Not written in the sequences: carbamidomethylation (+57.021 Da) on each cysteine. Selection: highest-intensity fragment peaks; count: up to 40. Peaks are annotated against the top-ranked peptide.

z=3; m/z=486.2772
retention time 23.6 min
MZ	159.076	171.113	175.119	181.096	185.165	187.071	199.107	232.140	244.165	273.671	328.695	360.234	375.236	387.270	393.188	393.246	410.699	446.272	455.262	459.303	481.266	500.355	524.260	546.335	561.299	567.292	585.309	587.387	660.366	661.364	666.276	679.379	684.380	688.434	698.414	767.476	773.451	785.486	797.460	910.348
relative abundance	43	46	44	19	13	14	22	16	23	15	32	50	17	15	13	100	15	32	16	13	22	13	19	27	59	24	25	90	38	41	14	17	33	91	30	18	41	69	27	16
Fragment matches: 175.119 is y1 +R; 375.236 is y3 +IS; 446.272 is y4 +A; 561.299 is y5 +D; 660.366 is y6 +V; 773.451 is y7 +L; 679.379 is y13^2; 585.309 is b6; 684.380 is b7 +V; 797.460 is b8 +L
Best candidate: VGGRNTVLVDAISR
Confidence: 0.50
Alternatives: VGGRNTVLVDALSR (0.50)

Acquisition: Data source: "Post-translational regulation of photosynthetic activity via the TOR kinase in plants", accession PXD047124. Sample source (organism): Nicotiana benthamiana. Conditions of this sample: material: leaf; treatment: vehicle (DMSO). The protease used was trypsin. Which instrument and fragmentation? Q Exactive and HCD.